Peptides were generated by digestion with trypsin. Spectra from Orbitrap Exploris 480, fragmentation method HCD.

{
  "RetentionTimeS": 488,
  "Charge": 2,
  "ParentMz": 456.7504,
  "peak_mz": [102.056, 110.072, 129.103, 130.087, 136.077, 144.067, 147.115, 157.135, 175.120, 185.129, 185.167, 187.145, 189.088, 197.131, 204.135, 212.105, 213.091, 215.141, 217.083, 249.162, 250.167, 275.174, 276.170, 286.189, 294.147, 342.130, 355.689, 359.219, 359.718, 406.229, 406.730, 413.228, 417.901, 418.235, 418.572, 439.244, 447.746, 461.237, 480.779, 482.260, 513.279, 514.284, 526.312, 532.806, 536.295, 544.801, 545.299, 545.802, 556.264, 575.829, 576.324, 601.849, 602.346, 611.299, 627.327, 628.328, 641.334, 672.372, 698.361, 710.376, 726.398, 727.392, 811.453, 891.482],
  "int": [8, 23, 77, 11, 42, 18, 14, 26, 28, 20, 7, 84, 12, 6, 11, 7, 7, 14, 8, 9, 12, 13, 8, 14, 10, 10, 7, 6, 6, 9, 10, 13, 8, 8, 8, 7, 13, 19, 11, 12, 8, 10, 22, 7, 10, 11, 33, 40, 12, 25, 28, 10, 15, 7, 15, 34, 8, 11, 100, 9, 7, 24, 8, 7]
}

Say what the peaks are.
imm H (110.07) | y(1) (175.12) | a(2) (187.15) | b(2)-H2O (197.13) | b(2) (215.14) | y(2) (276.17) | y(7)++ (406.23) | y(3) (413.23) | parent-H2O++ (447.75) | b(5)-H2O (482.26) | y(4) (526.31) | y(5) (641.33) | y(6) (698.36) | y(7) (811.45)

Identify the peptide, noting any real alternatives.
{"TLGDIHTR": "99%"}

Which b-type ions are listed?
b2.

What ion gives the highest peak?
m/z 698.361 is assigned as y(6), that is, the last 6 residues (GDIHTR), charge 1+.